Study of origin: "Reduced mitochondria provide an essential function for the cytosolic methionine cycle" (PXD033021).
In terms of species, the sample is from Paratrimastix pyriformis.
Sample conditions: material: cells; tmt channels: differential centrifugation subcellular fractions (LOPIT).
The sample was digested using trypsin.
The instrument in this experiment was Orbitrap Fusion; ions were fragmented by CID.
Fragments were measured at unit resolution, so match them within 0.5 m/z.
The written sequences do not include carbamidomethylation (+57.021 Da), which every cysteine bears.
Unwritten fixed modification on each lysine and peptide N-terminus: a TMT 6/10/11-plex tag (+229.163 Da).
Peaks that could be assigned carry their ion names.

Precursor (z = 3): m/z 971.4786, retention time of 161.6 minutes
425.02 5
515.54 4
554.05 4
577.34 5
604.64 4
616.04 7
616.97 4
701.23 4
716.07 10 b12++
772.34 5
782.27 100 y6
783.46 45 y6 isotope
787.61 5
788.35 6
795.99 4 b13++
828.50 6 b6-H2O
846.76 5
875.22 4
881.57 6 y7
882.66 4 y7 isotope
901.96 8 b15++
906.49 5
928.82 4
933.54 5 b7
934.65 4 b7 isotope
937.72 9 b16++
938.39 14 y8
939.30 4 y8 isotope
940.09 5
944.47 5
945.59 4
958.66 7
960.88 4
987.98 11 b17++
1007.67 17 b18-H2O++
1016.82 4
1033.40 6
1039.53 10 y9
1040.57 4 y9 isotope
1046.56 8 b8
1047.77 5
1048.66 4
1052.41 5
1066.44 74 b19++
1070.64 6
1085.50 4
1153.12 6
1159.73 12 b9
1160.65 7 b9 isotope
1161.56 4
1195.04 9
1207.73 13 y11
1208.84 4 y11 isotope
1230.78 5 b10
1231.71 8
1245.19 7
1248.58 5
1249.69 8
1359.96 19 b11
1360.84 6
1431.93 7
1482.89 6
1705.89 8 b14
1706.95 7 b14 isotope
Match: SLGMIDSIIAEACDPATGVPMESYR
ID confidence: 90%
Modified residues: only the fixed ones | Molecular formula: C121[13C]4H203N30[15N]O42S3 | Mass error: +5.9 ppm | Share of listed intensity explained: 69% | From protein: acetyl-CoA carboxytransferase (PAPYR_5624, A0ABQ8UHD7) | Position in protein: 526-550 | Protein's organism: Paratrimastix pyriformis | Measured neutral mass: 2911.414 Da | Order not shown by the fragments: S1-S7, P20-R25